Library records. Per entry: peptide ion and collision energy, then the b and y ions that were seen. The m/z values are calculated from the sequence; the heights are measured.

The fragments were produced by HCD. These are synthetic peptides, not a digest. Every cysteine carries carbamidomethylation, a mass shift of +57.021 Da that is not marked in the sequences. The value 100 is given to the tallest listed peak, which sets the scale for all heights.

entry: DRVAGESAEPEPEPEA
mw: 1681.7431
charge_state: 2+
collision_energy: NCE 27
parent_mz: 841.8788
peakList:
  219.098: 3  # y2
  316.150: 100  # y3
  442.241: 2  # b4
  445.193: 1  # y4
  542.246: 28  # y5
  619.786: 1  # b12^2+
  628.305: 5  # b6
  684.307: 1  # b13^2+
  715.337: 1  # b7
  768.341: 17  # y7
  786.374: 5  # b8
  897.384: 2  # y8
  915.417: 37  # b9
  1012.469: 1  # b10
  1141.512: 43  # b11
  1367.607: 33  # b13

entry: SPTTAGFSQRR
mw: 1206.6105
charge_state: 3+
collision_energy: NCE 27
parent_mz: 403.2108
peakList:
  175.119: 2  # y1
  185.092: 11  # b2
  375.704: 9  # y6^2+
  411.222: 21  # y7^2+
  461.746: 49  # y8^2+
  512.270: 100  # y9^2+
  517.257: 14  # b10^2+
  560.797: 13  # y10^2+

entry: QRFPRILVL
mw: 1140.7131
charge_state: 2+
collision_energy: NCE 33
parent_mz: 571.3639
peakList:
  132.102: 28  # y1
  231.170: 42  # y2
  285.167: 40  # b2
  343.198: 55  # b5^2+
  399.740: 12  # b6^2+
  432.235: 12  # b3
  456.282: 43  # b7^2+
  505.817: 97  # b8^2+
  507.335: 18  # y8^2+
  613.440: 5  # y5
  710.492: 58  # y6
  857.561: 100  # y7

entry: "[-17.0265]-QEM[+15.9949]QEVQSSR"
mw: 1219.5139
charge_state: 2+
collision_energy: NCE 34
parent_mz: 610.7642
peakList:
  175.119: 12  # y1
  241.082: 8  # b2
  262.151: 19  # y2
  349.183: 72  # y3
  388.117: 83  # b3
  477.242: 100  # y4
  490.727: 4  # y8^2+
  516.176: 31  # b4
  576.310: 92  # y5
  645.218: 35  # b5
  705.353: 60  # y6
  744.287: 1  # b6
  833.411: 40  # y7

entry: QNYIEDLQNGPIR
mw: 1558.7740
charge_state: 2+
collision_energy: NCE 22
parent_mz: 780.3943
peakList:
  175.119: 19  # y1
  243.109: 31  # b2
  385.256: 19  # y3
  406.172: 38  # b3
  442.277: 31  # y4
  519.256: 25  # b4
  556.320: 44  # y5
  577.812: 6  # y10^2+
  648.299: 12  # b5
  659.344: 12  # y11^2+
  684.379: 50  # y6
  797.463: 25  # y7
  876.410: 6  # b7
  912.490: 62  # y8
  1004.468: 6  # b8
  1041.532: 100  # y9
  1154.616: 44  # y10
  1317.680: 25  # y11

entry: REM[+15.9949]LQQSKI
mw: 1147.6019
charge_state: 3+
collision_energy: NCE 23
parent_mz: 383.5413
peakList:
  132.102: 9  # y1
  217.097: 52  # b3^2+
  260.197: 14  # y2
  273.639: 6  # b4^2+
  286.151: 18  # b2
  347.229: 18  # y3
  433.186: 100  # b3
  475.287: 33  # y4
  546.270: 44  # b4
  603.346: 12  # y5
  674.329: 7  # b5

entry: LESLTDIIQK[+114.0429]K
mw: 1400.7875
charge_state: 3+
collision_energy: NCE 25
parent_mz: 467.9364
peakList:
  147.113: 6  # y1
  243.134: 57  # b2
  259.158: 6  # y3^2+
  315.700: 24  # y4^2+
  330.166: 16  # b3
  372.242: 8  # y5^2+
  389.251: 29  # y2
  429.756: 5  # y6^2+
  443.250: 16  # b4
  480.280: 22  # y7^2+
  517.309: 100  # y3
  536.822: 8  # y8^2+
  544.298: 3  # b5
  580.338: 52  # y9^2+
  630.393: 93  # y4
  644.859: 28  # y10^2+
  659.325: 62  # b6
  743.477: 14  # y5
  772.409: 27  # b7
  858.504: 18  # y6
  959.552: 24  # y7
  1013.551: 2  # b9
  1072.636: 1  # y8

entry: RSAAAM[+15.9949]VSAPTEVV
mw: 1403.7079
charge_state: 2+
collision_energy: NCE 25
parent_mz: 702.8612
peakList:
  118.086: 2  # y1
  217.155: 18  # y2
  346.197: 3  # y3
  352.181: 2  # b7^2+
  386.215: 2  # b4
  395.697: 1  # b8^2+
  431.216: 4  # b9^2+
  457.252: 3  # b5
  479.742: 5  # b10^2+
  530.266: 7  # b11^2+
  544.298: 37  # y5
  594.788: 55  # b12^2+
  604.287: 7  # b6
  615.335: 6  # y6
  644.322: 32  # b13^2+
  703.356: 25  # b7
  790.388: 13  # b8
  861.425: 100  # b9
  1059.525: 7  # b11
  1188.568: 36  # b12
  1287.636: 2  # b13

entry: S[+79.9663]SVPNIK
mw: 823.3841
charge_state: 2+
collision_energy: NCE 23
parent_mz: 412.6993
peakList:
  147.113: 3  # y1
  236.150: 2  # y4^2+
  260.197: 1  # y2
  285.684: 6  # y5^2+
  354.106: 6  # b3
  374.240: 2  # y3
  471.293: 100  # y4
  570.361: 12  # y5
  657.393: 10  # y6